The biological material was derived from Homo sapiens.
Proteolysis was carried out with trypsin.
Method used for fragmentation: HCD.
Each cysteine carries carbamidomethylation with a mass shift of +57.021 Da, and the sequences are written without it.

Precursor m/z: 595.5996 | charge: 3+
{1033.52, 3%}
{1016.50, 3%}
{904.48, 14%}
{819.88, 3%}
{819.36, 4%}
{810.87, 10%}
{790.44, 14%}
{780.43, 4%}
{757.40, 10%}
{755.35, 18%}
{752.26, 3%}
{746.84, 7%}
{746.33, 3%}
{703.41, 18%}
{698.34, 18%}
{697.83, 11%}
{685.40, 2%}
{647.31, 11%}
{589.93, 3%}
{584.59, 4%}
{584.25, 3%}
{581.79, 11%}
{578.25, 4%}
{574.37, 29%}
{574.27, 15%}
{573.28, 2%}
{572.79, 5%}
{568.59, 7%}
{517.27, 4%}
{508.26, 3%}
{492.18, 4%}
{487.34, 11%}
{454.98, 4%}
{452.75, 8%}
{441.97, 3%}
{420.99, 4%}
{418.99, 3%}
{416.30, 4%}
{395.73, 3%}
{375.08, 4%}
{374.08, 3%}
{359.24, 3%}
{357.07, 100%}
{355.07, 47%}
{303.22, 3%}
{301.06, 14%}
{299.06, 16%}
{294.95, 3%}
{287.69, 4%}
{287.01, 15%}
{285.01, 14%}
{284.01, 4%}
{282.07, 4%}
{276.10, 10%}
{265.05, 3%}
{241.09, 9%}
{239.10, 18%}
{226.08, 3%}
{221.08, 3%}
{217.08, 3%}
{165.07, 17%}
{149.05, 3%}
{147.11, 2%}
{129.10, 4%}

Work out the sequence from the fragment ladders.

Neutral mass 1783.777 Da (precursor m/z 595.5996, 3+).

y series (read from the C-terminus; start 19.018, water plus a proton):
y1 147.11: +128.09 = K
y2 303.22: +156.11 = R
y3 416.30: +113.08 = L/I
y4 487.34: +71.04 = A
y5 574.37: +87.03 = S
y6 703.41: +129.04 = E
y7 790.44: +87.03 = S
y8 904.48: +114.04 = N
y9 1033.52: +129.04 = E
From: last y ion; to: whole peptide (MH+); difference: 751.26 = a gap, not read here

From the N-terminus, the b series, with one proton (1.007) as its origin:
b2 276.10: +275.09 = a gap consistent with M(+15.99) + Q
b4 492.18: +216.08 = a gap consistent with D + T, or E + S
b6 752.26: +260.08 = a gap consistent with E + M

What the steps support is [gap 275.09][gap 216.08][gap 260.08]ENSESALRK; they leave the rest open. Read L as L or I.

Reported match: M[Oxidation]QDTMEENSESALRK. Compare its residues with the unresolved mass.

275.09: M[Oxidation]Q, 275.094 by calculation
216.08: DT, 216.075 by calculation
260.08: ME, 260.083 by calculation
The peptide's calculated mass is 1783.772 Da.

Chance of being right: 99%
Annotation:
  147.11 y1
  303.22 y2
  416.30 y3
  487.34 y4
  574.37 y5
  287.69 y5^2
  703.41 y6
  790.44 y7
  395.73 y7^2
  904.48 y8
  452.75 y8^2
  1033.52 y9
  517.27 y9^2
  581.79 y10^2
  647.31 y11^2
  697.83 y12^2
  755.35 y13^2
  276.10 b2
  492.18 b4
  752.26 b6
  129.10 y1-H2O
  685.40 y6-H2O
  1016.50 y9-NH3
  508.26 y9-H2O^2
  572.79 y10-H2O^2
  573.28 y10-NH3^2
  746.33 y13-H2O^2
  746.84 y13-NH3^2
  810.87 y14-NH3^2
  574.27 p-CH4SO^3
  589.93 p-NH3^3